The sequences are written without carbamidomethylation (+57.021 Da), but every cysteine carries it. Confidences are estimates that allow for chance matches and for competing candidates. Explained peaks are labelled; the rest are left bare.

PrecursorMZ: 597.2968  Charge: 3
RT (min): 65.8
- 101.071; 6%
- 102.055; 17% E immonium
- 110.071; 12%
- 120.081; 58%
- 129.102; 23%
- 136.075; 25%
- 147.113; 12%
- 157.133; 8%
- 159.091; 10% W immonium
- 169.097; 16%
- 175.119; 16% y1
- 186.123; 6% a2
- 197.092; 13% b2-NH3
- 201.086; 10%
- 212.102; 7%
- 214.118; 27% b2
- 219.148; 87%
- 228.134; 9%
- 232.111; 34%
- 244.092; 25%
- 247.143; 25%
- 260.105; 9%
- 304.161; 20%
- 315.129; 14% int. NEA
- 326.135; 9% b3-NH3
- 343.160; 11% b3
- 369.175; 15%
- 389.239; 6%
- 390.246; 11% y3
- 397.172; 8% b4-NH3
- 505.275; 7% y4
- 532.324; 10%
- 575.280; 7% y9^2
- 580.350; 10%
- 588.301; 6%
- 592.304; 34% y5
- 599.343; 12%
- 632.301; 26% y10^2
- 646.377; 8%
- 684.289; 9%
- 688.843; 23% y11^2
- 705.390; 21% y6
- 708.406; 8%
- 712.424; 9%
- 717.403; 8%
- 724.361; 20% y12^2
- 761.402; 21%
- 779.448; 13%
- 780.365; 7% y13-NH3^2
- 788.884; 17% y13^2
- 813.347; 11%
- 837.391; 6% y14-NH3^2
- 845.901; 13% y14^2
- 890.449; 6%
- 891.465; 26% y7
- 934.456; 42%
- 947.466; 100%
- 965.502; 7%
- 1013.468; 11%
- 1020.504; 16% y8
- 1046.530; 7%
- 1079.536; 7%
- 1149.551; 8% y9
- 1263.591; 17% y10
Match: VNEAINEEWISDKSR
Conf.: 99%
Theoretical neutral mass: 1788.8642 Da; Share of listed intensity explained: 35%
Likely interfering peptide: FVGEDGTVIEK, charge 2, m/z 597.31; its peaks: 147.113 (y1), 247.143 (b2), 389.239 (y3), 646.377 (y6), 761.402 (y7), 890.449 (y8), 947.466 (y9), 1046.530 (y10)

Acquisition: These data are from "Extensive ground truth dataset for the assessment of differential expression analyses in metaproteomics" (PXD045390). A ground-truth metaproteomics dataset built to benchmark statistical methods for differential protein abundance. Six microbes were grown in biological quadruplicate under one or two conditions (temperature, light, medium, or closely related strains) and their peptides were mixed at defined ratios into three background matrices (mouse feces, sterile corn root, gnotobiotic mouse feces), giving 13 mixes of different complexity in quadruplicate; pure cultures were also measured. Peptides were generated by digestion with trypsin. Data were collected with HCD fragmentation on Orbitrap Exploris 480.